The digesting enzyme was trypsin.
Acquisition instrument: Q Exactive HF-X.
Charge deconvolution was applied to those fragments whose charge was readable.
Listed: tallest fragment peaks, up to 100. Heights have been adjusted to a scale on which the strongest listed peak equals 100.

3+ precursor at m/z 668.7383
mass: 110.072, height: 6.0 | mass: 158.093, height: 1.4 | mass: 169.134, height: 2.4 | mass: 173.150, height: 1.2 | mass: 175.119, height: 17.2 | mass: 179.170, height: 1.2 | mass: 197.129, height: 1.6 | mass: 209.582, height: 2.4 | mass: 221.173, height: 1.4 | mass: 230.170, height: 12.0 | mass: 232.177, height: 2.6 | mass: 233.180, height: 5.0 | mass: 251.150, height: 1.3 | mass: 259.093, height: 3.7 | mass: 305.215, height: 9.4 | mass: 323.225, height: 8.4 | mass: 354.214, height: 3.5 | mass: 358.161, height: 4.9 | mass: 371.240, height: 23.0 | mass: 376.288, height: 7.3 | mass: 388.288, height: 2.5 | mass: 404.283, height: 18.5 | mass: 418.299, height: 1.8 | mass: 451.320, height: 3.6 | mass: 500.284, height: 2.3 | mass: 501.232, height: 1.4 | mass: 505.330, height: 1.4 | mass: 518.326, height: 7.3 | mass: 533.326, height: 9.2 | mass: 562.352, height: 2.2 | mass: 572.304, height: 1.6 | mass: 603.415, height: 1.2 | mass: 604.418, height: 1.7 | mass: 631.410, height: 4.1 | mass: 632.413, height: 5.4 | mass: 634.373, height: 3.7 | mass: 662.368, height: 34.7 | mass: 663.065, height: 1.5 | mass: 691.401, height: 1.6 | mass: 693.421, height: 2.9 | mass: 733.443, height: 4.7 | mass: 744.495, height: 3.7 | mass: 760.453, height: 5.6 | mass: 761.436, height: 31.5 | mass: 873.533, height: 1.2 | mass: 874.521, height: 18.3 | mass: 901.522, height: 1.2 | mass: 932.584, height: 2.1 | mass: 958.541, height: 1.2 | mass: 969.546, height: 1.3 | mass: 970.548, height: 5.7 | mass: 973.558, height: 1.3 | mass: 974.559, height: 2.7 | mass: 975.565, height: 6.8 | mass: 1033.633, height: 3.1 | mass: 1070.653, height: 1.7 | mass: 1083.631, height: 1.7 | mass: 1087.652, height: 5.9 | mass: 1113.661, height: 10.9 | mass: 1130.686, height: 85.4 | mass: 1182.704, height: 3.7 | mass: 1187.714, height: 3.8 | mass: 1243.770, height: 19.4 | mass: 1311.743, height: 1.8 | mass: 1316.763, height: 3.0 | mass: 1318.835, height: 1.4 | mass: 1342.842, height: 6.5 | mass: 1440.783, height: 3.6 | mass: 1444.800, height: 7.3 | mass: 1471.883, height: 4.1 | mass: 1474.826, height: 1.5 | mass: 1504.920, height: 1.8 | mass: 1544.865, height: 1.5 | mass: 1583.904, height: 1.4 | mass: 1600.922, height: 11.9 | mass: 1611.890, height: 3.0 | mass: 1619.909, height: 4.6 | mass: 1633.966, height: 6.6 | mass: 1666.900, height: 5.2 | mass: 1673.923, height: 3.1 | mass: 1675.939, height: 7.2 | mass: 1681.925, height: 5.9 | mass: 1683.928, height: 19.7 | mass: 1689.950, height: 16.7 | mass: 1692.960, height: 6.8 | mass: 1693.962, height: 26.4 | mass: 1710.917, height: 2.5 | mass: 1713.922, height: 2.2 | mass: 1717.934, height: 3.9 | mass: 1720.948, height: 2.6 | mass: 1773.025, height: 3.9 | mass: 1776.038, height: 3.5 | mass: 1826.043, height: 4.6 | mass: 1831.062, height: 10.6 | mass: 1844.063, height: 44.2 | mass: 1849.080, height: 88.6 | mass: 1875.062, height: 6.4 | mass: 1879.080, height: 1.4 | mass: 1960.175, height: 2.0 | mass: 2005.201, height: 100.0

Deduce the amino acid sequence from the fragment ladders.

The precursor's neutral mass is 2003.193 Da, given m/z 668.7383 and charge 3+.

y series, C-terminal residue first, counted from water plus a proton (19.018):
y1 175.119: +156.101 = R
y3 371.240: +196.121 = a gap consistent with P + V
y4 500.284: +129.044 = E
y5 932.584: +432.300 = K(+304.21)
y6 1033.633: +101.049 = T
y7 1130.686: +97.053 = P
y8 1243.770: +113.084 = L/I
y9 1342.842: +99.072 = V
y10 1471.883: +129.041 = E
y11 1600.922: +129.039 = E
Step from the last y ion to MH+: 403.28 = V with the terminal +304.21

Stepping through the b ions from the N-terminus, beginning from a proton (1.007):
b1 404.283: +403.276 = V with the terminal +304.21
b2 533.326: +129.043 = E
b3 662.368: +129.042 = E
b4 761.436: +99.068 = V
b5 874.521: +113.085 = L/I
b 1504.920: +630.399 = an unresolved gap
b 1633.966: +129.046 = E
Taking water and the last b ion from MH+ leaves 352.22 = an unresolved gap

Putting the steps together: [+304.2071]-VEEVLPTK[+304.2071]E{196.121}R. This is not a full sequence. L stands for leucine or isoleucine, which have the same mass.

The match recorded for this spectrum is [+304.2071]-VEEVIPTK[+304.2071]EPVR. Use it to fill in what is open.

PV accounts for the 196.121 gap (calc. 196.121).
Its calculated mass is 2003.191 Da, and the precursor gives 2003.193.

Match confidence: confident, 99%
Matched peaks:
y1: 175.119
y3: 371.240
y4: 500.284
y5: 932.584
y6: 1033.633
y7: 1130.686
y8: 1243.770
y9: 1342.842
y10: 1471.883
y11: 1600.922
b1: 404.283
b2: 533.326
b3: 662.368
b4: 761.436
b5: 874.521
b8: 1504.920
b9: 1633.966
y1-NH3: 158.093
y3-NH3: 354.214
y7-NH3: 1113.661
y11-NH3: 1583.904
a1: 376.288
a2: 505.330
a3: 634.373
a4: 733.443
p-NH3³⁺: 663.065
int EEV: 358.161
int PTK[+304.2071]: 631.410
int IPTK[+304.2071]: 744.495
int PTK[+304.2071]E: 760.453
tag ion: 305.215